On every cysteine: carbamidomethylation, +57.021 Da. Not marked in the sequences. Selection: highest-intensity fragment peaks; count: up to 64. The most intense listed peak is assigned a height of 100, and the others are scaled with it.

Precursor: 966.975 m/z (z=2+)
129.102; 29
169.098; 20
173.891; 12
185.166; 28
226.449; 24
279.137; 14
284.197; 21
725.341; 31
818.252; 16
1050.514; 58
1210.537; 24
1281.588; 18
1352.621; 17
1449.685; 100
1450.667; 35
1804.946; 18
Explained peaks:
ion	m/z
internal-PA	169.10
a2	185.17
b3	284.20
y13++	725.34
y9	1050.51
y10	1210.54
y11	1281.59
y12	1352.62
y13	1449.69
Interpretation: VIAAEPAACPSITQGEYR 90%
Modifications: only the fixed ones | Formula: C83H133N23O28S | Intensity explained: 68% | Bonds covered: 6 of 17 | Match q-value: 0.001

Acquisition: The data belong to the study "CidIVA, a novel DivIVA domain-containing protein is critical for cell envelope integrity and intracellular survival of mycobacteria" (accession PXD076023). The sample: organism: Mycobacterium smegmatis; material: cell lysate immunoprecipitate; treatment: anti-FLAG pull-down; time: 12 h growth. Enzyme: trypsin. Run on orbitrap, fragmented with HCD.